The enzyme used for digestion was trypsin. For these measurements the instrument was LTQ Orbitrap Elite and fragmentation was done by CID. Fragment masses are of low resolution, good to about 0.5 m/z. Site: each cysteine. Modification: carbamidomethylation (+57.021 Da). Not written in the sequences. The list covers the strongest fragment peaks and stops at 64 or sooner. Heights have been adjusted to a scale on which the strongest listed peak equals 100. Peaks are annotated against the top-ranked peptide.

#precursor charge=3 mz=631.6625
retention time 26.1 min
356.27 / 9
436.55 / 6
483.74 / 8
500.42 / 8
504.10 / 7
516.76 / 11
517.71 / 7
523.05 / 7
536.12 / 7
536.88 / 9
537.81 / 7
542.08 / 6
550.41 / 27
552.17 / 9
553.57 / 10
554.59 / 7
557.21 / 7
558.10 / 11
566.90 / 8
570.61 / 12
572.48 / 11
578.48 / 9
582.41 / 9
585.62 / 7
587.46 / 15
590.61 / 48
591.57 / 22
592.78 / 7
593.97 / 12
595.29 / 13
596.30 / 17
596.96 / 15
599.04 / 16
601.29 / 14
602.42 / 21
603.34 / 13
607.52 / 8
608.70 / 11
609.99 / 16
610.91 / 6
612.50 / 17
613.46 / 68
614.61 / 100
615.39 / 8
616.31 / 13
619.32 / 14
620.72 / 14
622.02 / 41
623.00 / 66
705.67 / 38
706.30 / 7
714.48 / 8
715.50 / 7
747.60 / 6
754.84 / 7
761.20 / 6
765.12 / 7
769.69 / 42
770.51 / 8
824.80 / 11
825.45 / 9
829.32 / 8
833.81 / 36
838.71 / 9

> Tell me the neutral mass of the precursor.
(m/z − 1.00728) × 3 = 1891.966 Da.

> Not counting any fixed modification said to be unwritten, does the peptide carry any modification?
The answer is no.

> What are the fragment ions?
356.27 [b3] | 590.61 [y10++] | 705.67 [y12++] | 714.48 [b6] | 765.12 [b13++] | 769.69 [y13++] | 833.81 [y14++] | 838.71 [b14++]

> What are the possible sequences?
1. NLQKTETREVEEAFAK (highly likely)

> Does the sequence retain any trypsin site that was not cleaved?
2 missed, following K4 and R8.